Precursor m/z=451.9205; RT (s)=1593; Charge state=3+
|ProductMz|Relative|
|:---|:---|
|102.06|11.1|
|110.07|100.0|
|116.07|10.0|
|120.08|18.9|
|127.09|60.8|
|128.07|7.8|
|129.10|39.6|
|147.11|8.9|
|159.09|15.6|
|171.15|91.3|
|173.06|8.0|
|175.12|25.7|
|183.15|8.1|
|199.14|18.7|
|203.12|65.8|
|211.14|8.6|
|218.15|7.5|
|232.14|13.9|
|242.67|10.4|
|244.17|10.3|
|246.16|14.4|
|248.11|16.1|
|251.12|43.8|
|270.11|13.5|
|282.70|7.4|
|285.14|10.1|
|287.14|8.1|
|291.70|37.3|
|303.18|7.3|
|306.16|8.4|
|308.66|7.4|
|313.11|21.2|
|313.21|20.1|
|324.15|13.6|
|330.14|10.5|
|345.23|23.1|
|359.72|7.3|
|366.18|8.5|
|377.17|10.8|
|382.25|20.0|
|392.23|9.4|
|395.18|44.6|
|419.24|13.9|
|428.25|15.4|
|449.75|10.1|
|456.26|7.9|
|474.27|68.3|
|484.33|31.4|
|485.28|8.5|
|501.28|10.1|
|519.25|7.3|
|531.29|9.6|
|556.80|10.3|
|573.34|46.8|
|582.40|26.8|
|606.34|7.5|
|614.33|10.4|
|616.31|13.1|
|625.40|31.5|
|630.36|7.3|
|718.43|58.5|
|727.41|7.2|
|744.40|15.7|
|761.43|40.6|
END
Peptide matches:
1) [Carbamyl]-VVAWHPFAGKAK, very low, 25%
2) VVAWHPFAGK[Carbamyl]AK, very low, 10%
Positional isomers that this scan does not fully resolve.
Interpreted peaks, assuming the first:
* 147.11 = y1
* 218.15 = y2
* 718.43 = y7
* 359.72 = y7^2
* 428.25 = y8^2
* 556.80 = y10^2
* 606.34 = y11^2
* 129.10 = y1-H2O
* 110.07 = Imm-H
* 120.08 = Imm-F
* 159.09 = Imm-W

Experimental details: The sample was sourced from Candidatus Nitrospira inopinata. Protease for the digest: trypsin. Instrument used: Q Exactive HF. Fragmentation used: HCD.